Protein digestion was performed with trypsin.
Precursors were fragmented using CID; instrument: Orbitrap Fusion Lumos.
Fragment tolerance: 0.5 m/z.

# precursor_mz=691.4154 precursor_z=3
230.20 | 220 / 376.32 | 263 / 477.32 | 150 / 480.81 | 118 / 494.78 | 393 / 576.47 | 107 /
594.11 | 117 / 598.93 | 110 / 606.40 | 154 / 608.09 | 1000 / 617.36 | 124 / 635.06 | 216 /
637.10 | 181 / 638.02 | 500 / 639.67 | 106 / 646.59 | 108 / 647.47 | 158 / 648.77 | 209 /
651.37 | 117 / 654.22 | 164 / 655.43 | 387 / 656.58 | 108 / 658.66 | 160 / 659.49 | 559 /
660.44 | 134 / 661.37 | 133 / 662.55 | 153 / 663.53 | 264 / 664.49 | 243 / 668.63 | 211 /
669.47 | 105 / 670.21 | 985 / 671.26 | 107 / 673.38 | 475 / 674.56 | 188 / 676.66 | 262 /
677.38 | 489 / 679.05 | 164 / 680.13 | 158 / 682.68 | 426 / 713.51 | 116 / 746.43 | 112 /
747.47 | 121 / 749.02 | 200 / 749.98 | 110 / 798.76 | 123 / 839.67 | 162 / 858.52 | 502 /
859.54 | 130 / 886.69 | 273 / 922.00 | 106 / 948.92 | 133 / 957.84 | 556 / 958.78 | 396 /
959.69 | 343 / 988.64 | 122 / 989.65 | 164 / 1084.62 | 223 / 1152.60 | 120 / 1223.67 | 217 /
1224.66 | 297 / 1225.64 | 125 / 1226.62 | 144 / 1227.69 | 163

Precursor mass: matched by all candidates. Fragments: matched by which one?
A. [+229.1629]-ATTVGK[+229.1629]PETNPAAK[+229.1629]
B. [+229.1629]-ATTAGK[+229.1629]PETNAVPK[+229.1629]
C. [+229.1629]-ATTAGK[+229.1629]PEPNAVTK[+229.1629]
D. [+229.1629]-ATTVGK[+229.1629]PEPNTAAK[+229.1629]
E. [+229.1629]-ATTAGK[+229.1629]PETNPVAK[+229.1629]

C, namely [+229.1629]-ATTAGK[+229.1629]PEPNAVTK[+229.1629]. Series b and y, matched ions: 4 for A, 9 for B, 15 for C, 5 for D and 9 for E.

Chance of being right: 99%
Annotated peaks:
608.09 → b8++
858.52 → y6+
494.78 → y7++ or b6++
886.69 → y13++
376.32 → y1+
1084.62 → y8+
749.02 → b11++
647.47 → y4+
477.32 → y2+
859.54 → y6+ 13C
798.76 → b12++
988.64 → b6+
713.51 → b10++
598.93 → b8-H2O++
576.47 → y3+